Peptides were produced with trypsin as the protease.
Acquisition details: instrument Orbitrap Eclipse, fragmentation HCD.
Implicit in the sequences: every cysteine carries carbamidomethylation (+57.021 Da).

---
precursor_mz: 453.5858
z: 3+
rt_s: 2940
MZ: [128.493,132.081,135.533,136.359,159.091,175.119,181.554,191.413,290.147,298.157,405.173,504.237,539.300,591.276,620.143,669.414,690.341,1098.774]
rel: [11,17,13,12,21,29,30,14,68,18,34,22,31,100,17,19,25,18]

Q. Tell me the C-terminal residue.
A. Arginine (R)

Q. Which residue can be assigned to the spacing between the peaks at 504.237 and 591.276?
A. They sit 87.039 apart, and that matches serine (S) (residue mass 87.032).

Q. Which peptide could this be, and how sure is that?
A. WKLLQVSVDDR
Confidence: 0.99

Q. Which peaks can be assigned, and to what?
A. 591.276 (y5), 290.147 (y2), 405.173 (y3), 175.119 (y1), 690.341 (y6), 504.237 (y4), 159.091 (Imm-W), 669.414 (b5), 298.157 (b2-NH3)

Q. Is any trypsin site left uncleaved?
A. Cleavage did not occur after K2; the total is 1.